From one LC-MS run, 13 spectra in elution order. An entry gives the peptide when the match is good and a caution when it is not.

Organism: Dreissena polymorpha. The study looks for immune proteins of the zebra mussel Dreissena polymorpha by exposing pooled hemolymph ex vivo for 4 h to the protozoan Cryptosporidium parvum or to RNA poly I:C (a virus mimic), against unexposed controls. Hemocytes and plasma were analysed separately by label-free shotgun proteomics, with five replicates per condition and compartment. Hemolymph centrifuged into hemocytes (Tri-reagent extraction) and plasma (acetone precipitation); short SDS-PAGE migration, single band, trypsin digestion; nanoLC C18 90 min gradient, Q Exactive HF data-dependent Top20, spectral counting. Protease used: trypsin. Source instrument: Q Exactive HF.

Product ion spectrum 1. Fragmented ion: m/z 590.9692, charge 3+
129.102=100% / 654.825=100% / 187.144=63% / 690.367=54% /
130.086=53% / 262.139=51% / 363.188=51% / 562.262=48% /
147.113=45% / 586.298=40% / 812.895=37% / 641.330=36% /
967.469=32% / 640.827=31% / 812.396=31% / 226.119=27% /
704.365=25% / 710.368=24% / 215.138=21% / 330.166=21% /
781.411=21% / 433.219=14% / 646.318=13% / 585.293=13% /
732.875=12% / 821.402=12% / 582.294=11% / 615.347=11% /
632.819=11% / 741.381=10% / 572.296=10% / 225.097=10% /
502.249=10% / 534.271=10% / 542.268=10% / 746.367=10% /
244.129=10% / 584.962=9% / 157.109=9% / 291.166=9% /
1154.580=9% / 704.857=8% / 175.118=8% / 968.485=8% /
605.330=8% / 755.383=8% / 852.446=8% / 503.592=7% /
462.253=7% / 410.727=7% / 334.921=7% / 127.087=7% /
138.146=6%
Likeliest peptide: RFEEPSTRPAHVTDK with an M+1 precursor
Probability correct: 99%
Fragment matches: y1+ at 147.113; y2+ at 262.139; y3+ at 363.188; y4+ at 462.253; b3+ at 433.219; b4+ at 562.262; b8++ at 502.249; b10++ at 586.298; b11++ at 654.825; b12++ at 704.365; b14++ at 812.396; y1-H2O+ at 129.102; y1-NH3+ at 130.086; y2-H2O+ at 244.129; y5-NH3+ at 582.294; b9-NH3++ at 542.268; b11-NH3++ at 646.318; b13-NH3++ at 746.367; a4+ at 534.271; precursor-NH3+++ at 584.962; precursor-NH3+++ isotope at 585.293; b14++ isotope at 812.895

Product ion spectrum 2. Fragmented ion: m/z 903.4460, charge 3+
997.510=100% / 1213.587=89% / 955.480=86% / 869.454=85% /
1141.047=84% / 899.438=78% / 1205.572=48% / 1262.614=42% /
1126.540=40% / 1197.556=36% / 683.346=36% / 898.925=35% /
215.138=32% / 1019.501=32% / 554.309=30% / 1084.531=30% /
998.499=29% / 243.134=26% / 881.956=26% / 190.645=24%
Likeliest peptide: not identified

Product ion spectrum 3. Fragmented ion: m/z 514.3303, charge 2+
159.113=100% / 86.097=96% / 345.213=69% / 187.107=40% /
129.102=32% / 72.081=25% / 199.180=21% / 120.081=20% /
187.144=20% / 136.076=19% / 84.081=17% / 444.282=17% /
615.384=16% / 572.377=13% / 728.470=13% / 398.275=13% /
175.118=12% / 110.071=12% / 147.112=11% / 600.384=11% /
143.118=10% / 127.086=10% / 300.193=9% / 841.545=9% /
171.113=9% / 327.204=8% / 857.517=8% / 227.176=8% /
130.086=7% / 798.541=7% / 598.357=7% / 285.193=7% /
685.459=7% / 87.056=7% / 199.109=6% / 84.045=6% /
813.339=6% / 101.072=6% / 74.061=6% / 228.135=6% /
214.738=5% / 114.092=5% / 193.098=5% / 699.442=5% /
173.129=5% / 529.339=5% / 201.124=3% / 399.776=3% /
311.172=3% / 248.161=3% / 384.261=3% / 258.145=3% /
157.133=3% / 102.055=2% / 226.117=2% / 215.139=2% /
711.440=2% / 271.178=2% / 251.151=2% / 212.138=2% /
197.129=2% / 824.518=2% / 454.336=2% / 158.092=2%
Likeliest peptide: SVIIK[+43.0058]VPTK
Probability correct: 90%
Fragment matches: y1+ at 147.112; y2+ at 248.161; y3+ at 345.213; y4+ at 444.282; y5+ at 615.384; y6+ at 728.470; y7+ at 841.545; b2+ at 187.107; b3+ at 300.193; y1-H2O+ at 129.102; y1-NH3+ at 130.086; y3-H2O+ at 327.204; y5-NH3+ at 598.357; y6-NH3+ at 711.440; y7-NH3+ at 824.518; a2+ at 159.113; internal-PT-CO at 171.113; internal-VP at 197.129; internal-PT at 199.109; internal-II-CO at 199.180; internal-II at 227.176; internal-K[+43.0058]V at 271.178; internal-IK[+43.0058] at 285.193; internal-IK[+43.0058]V at 384.261; internal-IIK[+43.0058] at 398.275; V immonium at 72.081; T immonium at 74.061; K-NH3 immonium at 84.081; L/I immonium at 86.097

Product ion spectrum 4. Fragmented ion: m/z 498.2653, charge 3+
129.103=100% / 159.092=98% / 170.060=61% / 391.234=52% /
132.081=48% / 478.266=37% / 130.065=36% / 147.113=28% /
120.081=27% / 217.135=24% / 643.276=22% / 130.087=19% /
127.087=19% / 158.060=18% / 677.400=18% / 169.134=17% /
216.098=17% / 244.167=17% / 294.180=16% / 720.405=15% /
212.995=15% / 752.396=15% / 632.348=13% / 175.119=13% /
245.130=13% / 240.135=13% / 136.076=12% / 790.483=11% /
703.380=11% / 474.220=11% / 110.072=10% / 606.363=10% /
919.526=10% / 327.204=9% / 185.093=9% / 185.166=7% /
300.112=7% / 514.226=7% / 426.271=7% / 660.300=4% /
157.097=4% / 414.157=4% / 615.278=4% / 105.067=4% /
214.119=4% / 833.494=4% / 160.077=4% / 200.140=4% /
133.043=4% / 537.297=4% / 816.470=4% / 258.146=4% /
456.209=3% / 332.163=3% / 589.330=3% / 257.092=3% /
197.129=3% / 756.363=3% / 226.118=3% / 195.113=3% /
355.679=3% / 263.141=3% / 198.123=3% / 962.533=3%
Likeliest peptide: WSEKEIAK[+43.0058]SPFK
Probability correct: 55%
Other possibilities: WSEK[+43.0058]EIAKSPFK (confidence 5%)
These differ only in where the modification sits.
Fragment matches for the leading candidate: y1+ at 147.113; y2+ at 294.180; y3+ at 391.234; y4+ at 478.266; y6+ at 720.405; y7+ at 833.494; y8+ at 962.533; b5+ at 660.300; y1-H2O+ at 129.103; y1-NH3+ at 130.087; y6-NH3+ at 703.380; y7-NH3+ at 816.470; b4-NH3+ at 514.226; b5-NH3+ at 643.276; b6-NH3+ at 756.363; internal-SPF at 332.163; internal-SEKE at 474.220; F immonium at 120.081; W immonium at 159.092

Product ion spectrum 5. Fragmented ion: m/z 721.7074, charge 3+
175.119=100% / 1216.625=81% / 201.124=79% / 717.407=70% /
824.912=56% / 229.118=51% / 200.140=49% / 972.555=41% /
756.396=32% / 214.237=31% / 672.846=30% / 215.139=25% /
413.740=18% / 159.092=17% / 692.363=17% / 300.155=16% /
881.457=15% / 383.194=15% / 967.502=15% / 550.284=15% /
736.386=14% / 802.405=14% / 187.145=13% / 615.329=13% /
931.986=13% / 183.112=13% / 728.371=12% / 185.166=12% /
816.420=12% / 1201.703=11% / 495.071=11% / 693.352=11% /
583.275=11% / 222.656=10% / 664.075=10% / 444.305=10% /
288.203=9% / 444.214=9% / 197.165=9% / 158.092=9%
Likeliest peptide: DLATIHQLC[+57.0215]ATHLEDLRR with an M+1 precursor
Probability correct: 99%
Fragment matches: y1+ at 175.119; y3+ at 444.305; y3++ at 222.656; y11++ at 692.363; y12++ at 756.396; y13++ at 824.912; y14++ at 881.457; y15++ at 931.986; y16++ at 967.502; b2+ at 229.118; b3+ at 300.155; b14++ at 802.405; y1-NH3+ at 158.092; y13-NH3++ at 816.420; b4-H2O+ at 383.194; a2+ at 201.124; internal-TI-CO at 187.145; internal-TI at 215.139

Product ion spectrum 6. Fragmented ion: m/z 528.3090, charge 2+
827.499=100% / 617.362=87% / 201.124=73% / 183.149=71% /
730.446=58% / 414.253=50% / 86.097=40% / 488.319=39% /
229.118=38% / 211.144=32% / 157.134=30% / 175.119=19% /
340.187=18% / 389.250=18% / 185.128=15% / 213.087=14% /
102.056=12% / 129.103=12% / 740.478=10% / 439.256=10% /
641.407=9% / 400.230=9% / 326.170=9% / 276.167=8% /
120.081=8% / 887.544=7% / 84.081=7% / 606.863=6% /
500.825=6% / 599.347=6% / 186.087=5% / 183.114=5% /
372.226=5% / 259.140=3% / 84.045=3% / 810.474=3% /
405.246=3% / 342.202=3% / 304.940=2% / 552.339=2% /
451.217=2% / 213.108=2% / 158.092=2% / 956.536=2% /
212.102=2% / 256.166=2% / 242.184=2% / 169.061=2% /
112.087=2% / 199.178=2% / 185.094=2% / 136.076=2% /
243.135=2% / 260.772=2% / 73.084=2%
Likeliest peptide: LS[+27.9949]PIEVLTR
Probability correct: 55%
Other possibilities: [+27.9949]-LSPIEVLTR (confidence 35%)
These differ only in where the modification sits.
Fragment matches for the leading candidate: y1+ at 175.119; y2+ at 276.167; y3+ at 389.250; y4+ at 488.319; y5+ at 617.362; y6+ at 730.446; y7+ at 827.499; y7++ at 414.253; b2+ at 229.118; b3+ at 326.170; b4+ at 439.256; y1-NH3+ at 158.092; y2-NH3+ at 259.140; y3-NH3+ at 372.226; y5-H2O+ at 599.347; y7-NH3+ at 810.474; y7-H2O++ at 405.246; a2+ at 201.124; internal-PI-CO at 183.149; internal-S[+27.9949]P-CO at 185.094; internal-PI at 211.144; internal-S[+27.9949]P at 213.087; internal-IE at 243.135; internal-PIE at 340.187; internal-IEV at 342.202; internal-PIEVL at 552.339; E-H2O immonium at 84.045; L/I immonium at 86.097; E immonium at 102.056; R-NH3 immonium at 112.087

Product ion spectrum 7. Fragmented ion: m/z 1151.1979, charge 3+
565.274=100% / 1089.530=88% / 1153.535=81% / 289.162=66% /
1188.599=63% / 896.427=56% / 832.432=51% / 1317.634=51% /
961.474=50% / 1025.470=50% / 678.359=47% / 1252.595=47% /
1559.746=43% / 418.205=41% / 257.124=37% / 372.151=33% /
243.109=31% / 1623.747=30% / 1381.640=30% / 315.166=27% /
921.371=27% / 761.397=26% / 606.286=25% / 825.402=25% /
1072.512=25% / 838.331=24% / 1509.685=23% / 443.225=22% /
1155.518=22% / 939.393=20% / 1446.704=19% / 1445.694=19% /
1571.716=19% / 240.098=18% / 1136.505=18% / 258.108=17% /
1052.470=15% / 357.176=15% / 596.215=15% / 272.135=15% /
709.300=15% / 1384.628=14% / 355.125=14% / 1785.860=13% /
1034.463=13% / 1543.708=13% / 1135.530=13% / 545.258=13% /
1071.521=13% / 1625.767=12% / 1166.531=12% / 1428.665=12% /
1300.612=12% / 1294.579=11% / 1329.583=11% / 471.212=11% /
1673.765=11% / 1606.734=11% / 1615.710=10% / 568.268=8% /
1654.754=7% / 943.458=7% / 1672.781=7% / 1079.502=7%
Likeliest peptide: SVQQYK[+43.0058]PHMDDLETINQEVQEAM[+15.9949]IFENR
Probability correct: 75%
Fragment matches: y2+ at 289.162; y3+ at 418.205; y4+ at 565.274; y5+ at 678.359; y6+ at 825.402; y7+ at 896.427; y8+ at 1025.470; y9+ at 1153.535; y10+ at 1252.595; y11+ at 1381.640; y12+ at 1509.685; y13+ at 1623.747; y19++ at 1155.518; b3+ at 315.166; b4+ at 443.225; b5+ at 606.286; y2-NH3+ at 272.135; y6-CH4SO+ at 761.397; y7-CH4SO+ at 832.432; y8-CH4SO+ at 961.474; y9-CH4SO+ at 1089.530; y9-H2O+ at 1135.530; y9-NH3+ at 1136.505; y9-H2O++ at 568.268; y10-CH4SO+ at 1188.599; y12-CH4SO+ at 1445.694; y13-CH4SO+ at 1559.746; y13-NH3+ at 1606.734; y22-NH3++ at 1329.583; y27-H2O++ at 1673.765; internal-QE-H2O at 240.098; internal-NQ at 243.109; internal-QQ at 257.124; internal-QE at 258.108; internal-QEV at 357.176; internal-NQE at 372.151; internal-PHMDD at 596.215; internal-PHMDDL at 709.300; y12-CH4SO+ isotope at 1446.704

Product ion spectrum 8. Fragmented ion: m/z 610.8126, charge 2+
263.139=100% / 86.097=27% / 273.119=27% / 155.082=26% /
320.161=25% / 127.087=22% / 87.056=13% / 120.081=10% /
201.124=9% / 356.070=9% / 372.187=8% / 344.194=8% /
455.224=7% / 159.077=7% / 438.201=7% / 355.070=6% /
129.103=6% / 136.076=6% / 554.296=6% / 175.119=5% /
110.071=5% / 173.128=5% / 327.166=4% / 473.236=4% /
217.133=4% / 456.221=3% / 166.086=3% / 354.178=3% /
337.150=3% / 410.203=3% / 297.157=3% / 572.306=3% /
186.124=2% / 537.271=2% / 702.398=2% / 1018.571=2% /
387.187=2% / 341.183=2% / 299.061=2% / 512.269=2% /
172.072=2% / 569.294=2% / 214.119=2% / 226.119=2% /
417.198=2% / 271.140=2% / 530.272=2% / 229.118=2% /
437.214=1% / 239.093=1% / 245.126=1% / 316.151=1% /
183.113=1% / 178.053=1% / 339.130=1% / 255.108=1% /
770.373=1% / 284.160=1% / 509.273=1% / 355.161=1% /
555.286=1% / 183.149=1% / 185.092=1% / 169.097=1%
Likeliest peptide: TGNVTVTDLGPF
Probability correct: 99%
Fragment matches: y1+ at 166.086; y2+ at 263.139; y3+ at 320.161; b2+ at 159.077; b3+ at 273.119; b4+ at 372.187; b5+ at 473.236; b6+ at 572.306; b3-H2O+ at 255.108; b4-H2O+ at 354.178; b4-NH3+ at 355.161; b5-H2O+ at 455.224; b6-H2O+ at 554.296; b8-H2O+ at 770.373; a3+ at 245.126; a4+ at 344.194; internal-GP-CO at 127.087; internal-GP at 155.082; internal-GN at 172.072; internal-VT-CO at 173.128; internal-VT-H2O at 183.113; internal-NV-CO at 186.124; internal-VT at 201.124; internal-NV at 214.119; internal-DL at 229.118; internal-GNV at 271.140; internal-VTD at 316.151; internal-TDLG at 387.187; internal-TVTD at 417.198; L/I immonium at 86.097; N immonium at 87.056; F immonium at 120.081

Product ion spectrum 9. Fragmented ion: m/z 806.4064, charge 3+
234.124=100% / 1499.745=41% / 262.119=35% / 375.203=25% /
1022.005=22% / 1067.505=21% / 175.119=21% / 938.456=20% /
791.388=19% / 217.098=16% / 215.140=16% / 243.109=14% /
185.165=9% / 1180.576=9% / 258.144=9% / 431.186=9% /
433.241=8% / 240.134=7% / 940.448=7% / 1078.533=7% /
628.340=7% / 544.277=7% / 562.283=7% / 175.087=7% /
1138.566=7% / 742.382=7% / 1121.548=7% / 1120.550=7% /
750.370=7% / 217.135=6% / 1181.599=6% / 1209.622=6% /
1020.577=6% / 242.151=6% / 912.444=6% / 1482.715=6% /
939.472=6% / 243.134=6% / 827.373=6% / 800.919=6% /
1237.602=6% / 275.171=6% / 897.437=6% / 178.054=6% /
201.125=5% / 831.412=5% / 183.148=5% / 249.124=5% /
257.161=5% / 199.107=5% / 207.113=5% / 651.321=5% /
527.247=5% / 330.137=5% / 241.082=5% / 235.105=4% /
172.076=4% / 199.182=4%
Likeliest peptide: no confident match

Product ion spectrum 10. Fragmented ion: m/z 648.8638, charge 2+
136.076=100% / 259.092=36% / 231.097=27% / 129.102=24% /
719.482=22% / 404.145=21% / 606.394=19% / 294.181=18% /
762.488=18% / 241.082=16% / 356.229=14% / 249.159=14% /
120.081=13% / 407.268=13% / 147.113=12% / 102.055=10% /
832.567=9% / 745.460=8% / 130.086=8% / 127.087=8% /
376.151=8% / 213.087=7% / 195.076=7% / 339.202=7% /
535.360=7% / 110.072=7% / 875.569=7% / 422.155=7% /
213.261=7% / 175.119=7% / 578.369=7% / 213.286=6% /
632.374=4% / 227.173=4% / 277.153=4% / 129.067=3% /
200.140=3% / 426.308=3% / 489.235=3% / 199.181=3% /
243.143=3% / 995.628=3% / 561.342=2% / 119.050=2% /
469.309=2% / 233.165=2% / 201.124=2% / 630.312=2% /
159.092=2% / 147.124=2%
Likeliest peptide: EEYLLAK[+43.0058]LFK
Probability correct: 90%
Fragment matches: y1+ at 147.113; y2+ at 294.181; y3+ at 407.268; y4+ at 578.369; y6+ at 762.488; y7+ at 875.569; b2+ at 259.092; b3+ at 422.155; y1-H2O+ at 129.102; y1-NH3+ at 130.086; y2-NH3+ at 277.153; y4-NH3+ at 561.342; y5-NH3+ at 632.374; y6-NH3+ at 745.460; b2-H2O+ at 241.082; b3-H2O+ at 404.145; b5-H2O+ at 630.312; a1+ at 102.055; a2+ at 231.097; internal-LL-CO at 199.181; internal-LL at 227.173; internal-AK[+43.0058] at 243.143; internal-LAK[+43.0058] at 356.229; F immonium at 120.081; Y immonium at 136.076

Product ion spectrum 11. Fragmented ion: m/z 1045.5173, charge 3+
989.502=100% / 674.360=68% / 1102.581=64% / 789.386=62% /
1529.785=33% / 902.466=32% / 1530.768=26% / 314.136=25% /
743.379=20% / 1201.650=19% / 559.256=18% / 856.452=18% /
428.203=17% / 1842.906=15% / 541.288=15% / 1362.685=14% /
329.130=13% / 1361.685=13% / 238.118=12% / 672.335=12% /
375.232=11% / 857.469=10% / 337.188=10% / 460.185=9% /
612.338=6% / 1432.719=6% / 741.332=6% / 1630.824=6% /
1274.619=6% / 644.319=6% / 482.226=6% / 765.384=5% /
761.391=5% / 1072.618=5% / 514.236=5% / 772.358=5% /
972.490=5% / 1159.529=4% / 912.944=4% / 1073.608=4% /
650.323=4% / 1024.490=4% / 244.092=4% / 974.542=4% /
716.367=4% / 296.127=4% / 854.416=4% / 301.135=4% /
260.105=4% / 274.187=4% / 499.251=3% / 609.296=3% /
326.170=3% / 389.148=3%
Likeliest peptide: MGAEAVLALM[+15.9949]DATPDTPAC[+57.0215]VISLDGNQTVR with an M+2 precursor
Probability correct: 90%
Fragment matches: y2+ at 274.187; y3+ at 375.232; y6+ at 674.360; y7+ at 789.386; y8+ at 902.466; y9+ at 989.502; y10+ at 1102.581; y11+ at 1201.650; y12+ at 1361.685; y13+ at 1432.719; y14+ at 1529.785; y14++ at 765.384; y15+ at 1630.824; y17+ at 1842.906; y18++ at 972.490; b3+ at 260.105; b4+ at 389.148; b5+ at 460.185; b6+ at 559.256; b7+ at 672.335; b8+ at 743.379; b9+ at 856.452; y7-NH3+ at 772.358; y17-H2O++ at 912.944; internal-TPD at 314.136; internal-PAC[+57.0215] at 329.130; internal-PDTPA at 482.226; y12+ isotope at 1362.685

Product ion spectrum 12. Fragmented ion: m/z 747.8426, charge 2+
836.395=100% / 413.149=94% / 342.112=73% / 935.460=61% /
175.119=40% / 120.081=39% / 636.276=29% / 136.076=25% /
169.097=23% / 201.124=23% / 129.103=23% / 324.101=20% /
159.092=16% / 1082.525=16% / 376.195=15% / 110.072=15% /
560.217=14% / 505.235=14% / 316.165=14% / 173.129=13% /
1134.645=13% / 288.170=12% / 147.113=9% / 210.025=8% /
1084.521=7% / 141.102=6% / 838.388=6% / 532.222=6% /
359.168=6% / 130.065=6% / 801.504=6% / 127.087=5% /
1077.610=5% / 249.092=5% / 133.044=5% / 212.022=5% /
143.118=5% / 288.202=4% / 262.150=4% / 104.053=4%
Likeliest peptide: C[+39.9949]TPAFVSLMENSR
Probability correct: 70%
Fragment matches: y1+ at 175.119; y2+ at 262.150; y3+ at 376.195; y4+ at 505.235; y5+ at 636.276; y7+ at 836.395; y8+ at 935.460; y9+ at 1082.525; b3+ at 342.112; b4+ at 413.149; b5+ at 560.217; y3-NH3+ at 359.168; b3-H2O+ at 324.101; a5+ at 532.222; internal-PA-CO at 141.102; internal-PA at 169.097; internal-SL-CO at 173.129; internal-SL at 201.124; internal-PAF at 316.165; M immonium at 104.053; F immonium at 120.081

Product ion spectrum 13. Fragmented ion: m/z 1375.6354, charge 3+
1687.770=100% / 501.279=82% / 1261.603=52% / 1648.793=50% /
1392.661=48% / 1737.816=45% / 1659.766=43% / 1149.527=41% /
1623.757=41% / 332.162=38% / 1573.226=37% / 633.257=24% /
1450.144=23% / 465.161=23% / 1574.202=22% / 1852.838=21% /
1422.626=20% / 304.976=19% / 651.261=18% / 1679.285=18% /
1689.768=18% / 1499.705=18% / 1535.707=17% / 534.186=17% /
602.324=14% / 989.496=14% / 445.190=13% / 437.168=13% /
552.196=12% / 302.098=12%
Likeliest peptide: VSYADDVGATFVDFDTLLRDC[+57.0215]DIIC[+57.0215]IC[+57.0215]C[+57.0215]NLTPQTR with an M+1 precursor
Probability correct: 90%
Fragment matches: y4+ at 501.279; y5+ at 602.324; y8+ at 989.496; y9+ at 1149.527; y11+ at 1422.626; y12+ at 1535.707; y13+ at 1648.793; y20++ at 1261.603; y22++ at 1392.661; y23++ at 1450.144; y24++ at 1499.705; y25++ at 1573.226; y26++ at 1623.757; y28++ at 1687.770; b6+ at 651.261; y28-NH3++ at 1679.285; b3-H2O+ at 332.162; b6-H2O+ at 633.257; internal-ADD at 302.098; internal-SYAD at 437.168; internal-YADD at 465.161